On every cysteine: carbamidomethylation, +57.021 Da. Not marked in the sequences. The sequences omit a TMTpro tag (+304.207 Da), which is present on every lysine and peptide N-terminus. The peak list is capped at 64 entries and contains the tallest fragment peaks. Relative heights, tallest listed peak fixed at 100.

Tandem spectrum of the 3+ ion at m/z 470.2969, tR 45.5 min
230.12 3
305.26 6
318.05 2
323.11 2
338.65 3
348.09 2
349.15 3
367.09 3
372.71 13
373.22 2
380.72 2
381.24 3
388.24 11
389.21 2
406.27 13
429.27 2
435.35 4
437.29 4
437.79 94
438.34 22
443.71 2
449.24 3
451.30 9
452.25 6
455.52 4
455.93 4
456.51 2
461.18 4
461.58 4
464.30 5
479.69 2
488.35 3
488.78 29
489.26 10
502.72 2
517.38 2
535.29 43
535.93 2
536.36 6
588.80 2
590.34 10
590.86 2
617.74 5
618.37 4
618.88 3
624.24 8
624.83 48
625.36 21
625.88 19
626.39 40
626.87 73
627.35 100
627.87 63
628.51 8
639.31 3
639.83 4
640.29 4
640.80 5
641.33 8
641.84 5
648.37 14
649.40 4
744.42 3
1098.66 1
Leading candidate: TELPGRK
Certainty: probable
Modified residues: only the fixed ones | Mass error: -0.4 ppm | Share of listed intensity explained: 24% | Bond coverage: 4 of 6 | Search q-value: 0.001 | Neutral mass: 1407.869 Da | Order not fixed by the main ion series: P4-R6
Explained peaks:
ion	m/z
y5++	437.79
b2	535.29
b3	648.37
b1	406.27
y2-NH3	590.34
y1	451.30
b3 isotope	649.40
y4++	381.24
b6++	479.69

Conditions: Species: Streptomyces formicae. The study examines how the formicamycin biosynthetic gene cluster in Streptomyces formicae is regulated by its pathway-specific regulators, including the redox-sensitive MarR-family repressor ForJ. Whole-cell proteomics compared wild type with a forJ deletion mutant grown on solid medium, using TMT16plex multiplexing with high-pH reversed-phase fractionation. Sample details: material: whole-cell biomass; medium: SFM agar; time: 5 days growth. Proteolytic enzyme: trypsin. Note that the data were acquired on Orbitrap Eclipse with CID fragmentation. MS2 resolution: low (0.5 m/z tolerance).